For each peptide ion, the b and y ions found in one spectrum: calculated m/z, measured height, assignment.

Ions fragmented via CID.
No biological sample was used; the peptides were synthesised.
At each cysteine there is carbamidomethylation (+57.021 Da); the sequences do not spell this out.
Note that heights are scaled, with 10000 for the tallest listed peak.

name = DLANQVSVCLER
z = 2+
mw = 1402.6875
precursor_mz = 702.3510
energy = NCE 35
mass/charge Intensity annotation
229.118 400 b2
300.155 400 b3
304.162 600 y2
414.198 500 b4
417.246 800 y3
431.726 100 y7++
495.755 100 y8++
542.257 1600 b5
552.777 700 y9++
577.276 5200 y4
588.296 2400 y10++
641.325 3401 b6
644.838 200 y11++
676.345 1899 y5
728.357 500 b7
763.377 10000 y6
827.426 1300 b8
862.445 4199 y7
987.456 300 b9
990.504 1200 y8
1100.541 400 b10
1104.547 1300 y9
1175.584 400 y10
1229.583 400 b11

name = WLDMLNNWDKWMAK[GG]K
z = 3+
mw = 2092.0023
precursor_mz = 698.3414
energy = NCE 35
mass/charge Intensity annotation
300.171 1400 b2
389.251 500 y2
415.198 600 b3
453.255 900 y6++
460.288 1200 y3
510.768 200 y7++
546.238 300 b4
591.328 1200 y4
603.808 400 y8++
659.322 600 b5
660.830 1200 y9++
717.851 2300 y10++
751.848 300 b11++
773.365 100 b6
774.393 2700 y11++
777.408 1100 y5
817.368 300 b12++
839.913 1500 y12++
852.887 200 b13++
887.408 100 b7
897.427 10000 y13++
905.503 200 y6
953.969 1400 y14++
973.956 600 b14++
1188.514 100 b9

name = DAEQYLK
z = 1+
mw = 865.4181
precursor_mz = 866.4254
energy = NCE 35
mass/charge Intensity annotation
260.197 300 y2
316.114 1200 b3
423.260 3101 y3
444.173 2300 b4
551.319 3601 y4
607.236 10000 b5
680.361 1600 y5
720.320 3301 b6
751.398 8398 y6

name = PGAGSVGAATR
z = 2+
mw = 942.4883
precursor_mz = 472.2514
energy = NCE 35
mass/charge Intensity annotation
155.081 3601 b2
175.119 1400 y1
226.119 3899 b3
238.135 200 y5++
276.167 1200 y2
283.140 4099 b4
287.669 100 y6++
331.185 200 y7++
347.204 2500 y3
359.696 300 y8++
370.172 2700 b5
395.214 500 y9++
418.241 2800 y4
423.725 2000 y10++
475.262 500 y5
526.262 400 b7
574.331 9302 y6
597.299 600 b8
661.363 6099 y7
668.336 600 b9
718.384 10000 y8
769.384 400 b10
789.421 8398 y9
846.443 9902 y10

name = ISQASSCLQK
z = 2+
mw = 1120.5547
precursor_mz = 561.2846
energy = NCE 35
mass/charge Intensity annotation
201.123 600 b2
275.171 900 y2
329.182 1200 b3
361.679 300 y6++
388.255 1500 y3
400.219 3301 b4
461.227 8599 y8++
487.251 1500 b5
504.743 4800 y9++
548.286 4199 y4
574.283 400 b6
635.318 5601 y5
722.350 10000 y6
734.314 600 b7
793.387 9702 y7
847.398 1100 b8
921.446 3301 y8
975.456 3401 b9
1008.478 1899 y9

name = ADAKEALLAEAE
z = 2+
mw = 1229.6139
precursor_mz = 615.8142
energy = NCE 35
mass/charge Intensity annotation
187.071 200 b2
219.098 2900 y2
258.108 300 b3
348.140 3000 y3
350.187 200 b7++
386.203 500 b4
406.729 200 b8++
419.177 6499 y4
442.248 1400 b9++
487.264 700 y9++
506.769 5498 b10++
515.246 700 b5
522.782 1100 y10++
532.261 5601 y5
542.288 6899 b11++
580.296 1100 y11++
586.283 3000 b6
645.345 1801 y6
699.367 5400 b7
716.383 700 y7
812.451 10000 b8
845.425 400 y8
883.488 9399 b9
973.520 400 y9
1012.531 5400 b10
1044.557 200 y10
1083.568 2100 b11

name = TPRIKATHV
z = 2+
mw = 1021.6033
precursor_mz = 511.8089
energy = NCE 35
mass/charge Intensity annotation
255.145 900 y2
355.209 200 b3
356.193 400 y3
412.759 200 y7++
427.230 400 y4
453.269 10000 b8++
461.285 200 y8++
468.293 300 b4
596.388 500 b5
667.425 400 b6
668.409 300 y6
768.473 700 b7

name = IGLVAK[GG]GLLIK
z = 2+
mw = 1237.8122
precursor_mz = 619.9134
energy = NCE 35
mass/charge Intensity annotation
260.197 1100 y2
284.197 2300 b3
373.281 1899 y3
383.265 900 b4
393.266 100 y6++
428.784 700 y7++
454.302 600 b5
478.319 2800 y8++
486.365 1000 y4
534.861 3401 y9++
543.386 6201 y5
563.371 3701 y10++
696.440 3999 b6
753.462 600 b7
785.524 4299 y6
856.561 10000 y7
866.546 1899 b8
955.630 3799 y8
979.630 2300 b9
1068.714 300 y9
1092.714 3701 b10
1125.735 400 y10

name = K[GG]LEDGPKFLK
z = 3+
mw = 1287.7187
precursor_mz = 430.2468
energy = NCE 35
mass/charge Intensity annotation
130.602 100 y2++
147.113 200 y1
316.710 200 y5++
345.221 10000 y6++
356.229 400 b2
402.734 1500 y7++
407.265 200 y3
467.256 1100 y8++
485.272 500 b3
515.272 500 b8++
523.798 1200 y9++
535.360 100 y4
571.814 800 b9++
600.299 1899 b4
689.434 300 y6

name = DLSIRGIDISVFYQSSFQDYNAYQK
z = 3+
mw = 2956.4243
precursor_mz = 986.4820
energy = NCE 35
mass/charge Intensity annotation
293.171 282 b5++
312.161 282 y5++
321.682 141 b6++
393.693 282 y6++
429.234 423 b4
438.235 2534 y3
451.206 423 y7++
492.280 423 b9++
509.272 1971 y4
515.235 423 y8++
535.796 423 b10++
585.336 845 b5
588.770 423 y9++
623.315 3240 y5
632.286 282 y10++
642.357 845 b6
658.864 1267 b12++
675.802 986 y11++
739.831 1267 y12++
740.396 1691 b13++
755.441 2253 b7
786.378 2957 y6
804.425 2253 b14++
821.363 2534 y13++
847.941 2113 b15++
870.468 3804 b8
891.457 2817 b16++
894.897 3804 y14++
901.405 5493 y7
944.431 1831 y15++
964.991 10000 b17++
1029.464 5352 y8
1044.489 1971 y17++
1070.584 1409 b10
1086.534 1971 b19++
1102.003 1127 y18++
1158.545 2113 y19++
1168.066 1549 b20++
1169.652 5352 b11
1176.532 3804 y9
1187.055 1831 y20++
1225.087 1691 b21++
1260.606 2534 b22++
1263.564 4365 y10
1265.106 1691 y21++
1316.721 3098 b12
1321.648 704 y22++
1342.137 1691 b23++
1350.596 3943 y11
1406.167 1691 b24++
1478.655 986 y12
1479.784 1409 b13
1607.843 704 b14
1641.718 563 y13
1694.875 282 b15
1788.786 282 y14

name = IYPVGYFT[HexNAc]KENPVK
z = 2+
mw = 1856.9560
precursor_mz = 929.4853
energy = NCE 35
mass/charge Intensity annotation
277.155 100 b2
343.234 400 y3
374.207 100 b3
457.277 300 y4
473.276 100 b4
530.297 300 b5
586.320 300 y5
664.840 100 y9++
693.361 600 b6
714.414 500 y6
791.412 10000 y12++
806.898 100 b12++
840.429 700 b7
856.432 200 b13++
872.943 700 y13++
1018.542 600 y7
1165.610 700 y8
1328.673 600 y9
1385.695 800 y10
1401.694 200 b10
1484.763 100 y11
1515.737 200 b11
1581.816 600 y12
1612.789 200 b12